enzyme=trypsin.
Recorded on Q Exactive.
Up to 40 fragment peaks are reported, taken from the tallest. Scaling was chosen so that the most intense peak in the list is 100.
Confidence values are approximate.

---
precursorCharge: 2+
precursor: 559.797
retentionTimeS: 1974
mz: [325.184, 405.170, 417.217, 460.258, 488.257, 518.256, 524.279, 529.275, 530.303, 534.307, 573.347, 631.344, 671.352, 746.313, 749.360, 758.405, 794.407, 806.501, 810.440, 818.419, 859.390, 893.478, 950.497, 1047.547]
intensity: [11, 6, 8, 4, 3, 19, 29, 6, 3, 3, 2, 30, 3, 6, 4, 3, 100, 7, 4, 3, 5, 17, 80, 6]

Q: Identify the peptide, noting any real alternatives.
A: APGVYIIDDR (prob. 99%)

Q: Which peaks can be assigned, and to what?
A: 405.17 = y3+ +DDR, 518.26 = y4+ +I, 631.34 = y5+ +I, 794.41 = y6+ +Y, 893.48 = y7+ +V, 950.50 = y8+ +G, 1047.55 = y9+ +P, 524.28 = y9++, 325.18 = b4+, 488.26 = b5+ +Y, 460.26 = a5+, 417.22 = int PGVY, 530.30 = int PGVYI

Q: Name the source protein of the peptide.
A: aspartate-semialdehyde dehydrogenase (Q9LQU9), residues 662 to 671; number of other genes with the same peptide: 3.

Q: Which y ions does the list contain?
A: y3, y4, y5, y6, y7, y8 and y9.

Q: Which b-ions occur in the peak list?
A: b4 and b5.